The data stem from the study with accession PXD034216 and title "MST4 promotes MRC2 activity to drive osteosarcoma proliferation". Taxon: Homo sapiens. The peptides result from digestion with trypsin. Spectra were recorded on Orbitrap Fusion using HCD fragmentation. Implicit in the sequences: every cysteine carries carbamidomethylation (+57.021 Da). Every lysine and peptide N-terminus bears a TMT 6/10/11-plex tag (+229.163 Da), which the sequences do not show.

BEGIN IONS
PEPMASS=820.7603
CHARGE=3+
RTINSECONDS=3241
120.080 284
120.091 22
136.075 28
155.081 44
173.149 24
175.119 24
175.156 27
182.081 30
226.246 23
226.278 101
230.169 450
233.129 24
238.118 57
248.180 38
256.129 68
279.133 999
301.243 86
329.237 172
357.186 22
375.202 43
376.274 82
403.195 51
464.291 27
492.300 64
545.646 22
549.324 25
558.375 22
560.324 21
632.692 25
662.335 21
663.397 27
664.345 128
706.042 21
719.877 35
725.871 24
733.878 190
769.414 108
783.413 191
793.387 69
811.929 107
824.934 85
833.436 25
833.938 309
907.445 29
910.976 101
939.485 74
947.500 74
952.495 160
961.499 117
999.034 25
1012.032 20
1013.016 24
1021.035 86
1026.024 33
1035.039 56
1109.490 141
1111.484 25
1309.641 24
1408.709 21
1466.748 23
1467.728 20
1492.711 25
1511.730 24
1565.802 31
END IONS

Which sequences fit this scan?
VYGDENSDKVTPGTFIPY (very strong)

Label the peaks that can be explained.
120.080  immonium F
136.075  immonium Y
155.081  internal PG
182.081  y1
230.169  intact tag
238.118  internal TPG-18
256.129  internal TPG
279.133  y2
301.243  a1
329.237  b1
403.195  internal PGTF
492.300  b2
549.324  b3
560.324  internal SDK
664.345  b4
733.878  b9^2+
783.413  b10^2+
793.387  b5
824.934  b11-18^2+
833.938  b11^2+
907.445  b6
910.976  b13^2+
952.495  b14-18^2+
961.499  b14^2+
1026.024  b15-18^2+
1035.039  b15^2+
1109.490  b8
1466.748  b9
1565.802  b10

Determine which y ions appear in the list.
y1 and y2.

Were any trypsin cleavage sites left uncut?
Yes, 1: after K9.

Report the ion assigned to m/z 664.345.
For m/z 664.345, the assignment is b4: the first 4 residues (VYGD), charge 1+.